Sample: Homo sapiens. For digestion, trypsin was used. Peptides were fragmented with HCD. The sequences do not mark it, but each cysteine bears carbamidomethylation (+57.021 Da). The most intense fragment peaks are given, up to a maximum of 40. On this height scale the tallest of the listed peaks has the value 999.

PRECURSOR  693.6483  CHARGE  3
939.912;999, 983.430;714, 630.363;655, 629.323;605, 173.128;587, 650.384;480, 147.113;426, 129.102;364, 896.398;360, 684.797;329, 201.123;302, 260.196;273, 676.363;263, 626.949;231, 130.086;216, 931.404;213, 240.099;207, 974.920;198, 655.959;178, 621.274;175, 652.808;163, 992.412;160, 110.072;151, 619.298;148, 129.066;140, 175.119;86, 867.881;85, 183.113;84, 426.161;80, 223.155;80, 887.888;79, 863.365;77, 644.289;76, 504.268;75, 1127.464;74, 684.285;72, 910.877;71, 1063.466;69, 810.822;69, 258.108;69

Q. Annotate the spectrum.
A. [(147.113, "y1 +K"), (260.196, "y2 +I"), (504.268, "y4 +DE"), (619.298, "y5 +N[Deamidated]"), (863.365, "y7 +ED"), (992.412, "y8 +E"), (867.881, "y14^2"), (896.398, "y15^2 +G"), (939.912, "y16^2 +S"), (626.949, "y16^3"), (983.430, "y17^2 +S"), (655.959, "y17^3"), (201.123, "b2 +LS"), (129.102, "y1-H2O"), (130.086, "y1-NH3"), (887.888, "y15-NH3^2"), (931.404, "y16-NH3^2"), (974.920, "y17-NH3^2"), (183.113, "b2-H2O"), (173.128, "a2")]

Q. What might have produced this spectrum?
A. LSSGNEENKKEEDN[Deamidated]DEIK - confident